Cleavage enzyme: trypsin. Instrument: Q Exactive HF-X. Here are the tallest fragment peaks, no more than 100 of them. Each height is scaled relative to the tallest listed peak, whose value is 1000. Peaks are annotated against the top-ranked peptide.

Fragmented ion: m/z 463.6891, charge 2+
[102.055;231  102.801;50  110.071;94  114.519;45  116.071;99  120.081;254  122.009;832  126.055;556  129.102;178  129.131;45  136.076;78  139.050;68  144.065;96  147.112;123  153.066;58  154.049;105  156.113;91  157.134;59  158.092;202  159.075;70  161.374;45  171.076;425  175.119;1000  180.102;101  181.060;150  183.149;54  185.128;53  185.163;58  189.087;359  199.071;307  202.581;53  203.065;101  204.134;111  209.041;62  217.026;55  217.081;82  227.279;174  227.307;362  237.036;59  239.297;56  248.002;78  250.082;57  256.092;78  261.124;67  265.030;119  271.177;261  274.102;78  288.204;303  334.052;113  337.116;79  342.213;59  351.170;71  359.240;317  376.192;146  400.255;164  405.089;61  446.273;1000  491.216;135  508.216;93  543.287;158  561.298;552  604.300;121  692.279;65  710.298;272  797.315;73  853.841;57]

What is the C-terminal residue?
Arginine, written R.

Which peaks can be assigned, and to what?
y1 175.12; y2 288.20; y3 359.24; y4 446.27; y5 561.30; y6 710.30; b2 217.08; y1-NH3 158.09; y2-NH3 271.18; y3-NH3 342.21; y5-H2O 543.29; y6-H2O 692.28; b2-H2O 199.07; a1 102.06; a2 189.09; internal AL-CO 157.13; internal SA 159.08; internal AL 185.13; internal DS 203.07; internal SC[+45.9877]-CO 209.04; internal SC[+45.9877] 237.04; internal DSA-H2O 256.09; internal C[+45.9877]D 265.03; internal DSA 274.10

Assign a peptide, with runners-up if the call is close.
ESC[+45.9877]DSALR
Certainty: near certain, 99%

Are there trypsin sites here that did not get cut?
No missed sites.

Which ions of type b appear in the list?
b2.

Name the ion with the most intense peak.
m/z: 446.273 | Ion: y4 | Description: the last 4 residues (SALR), charge 1+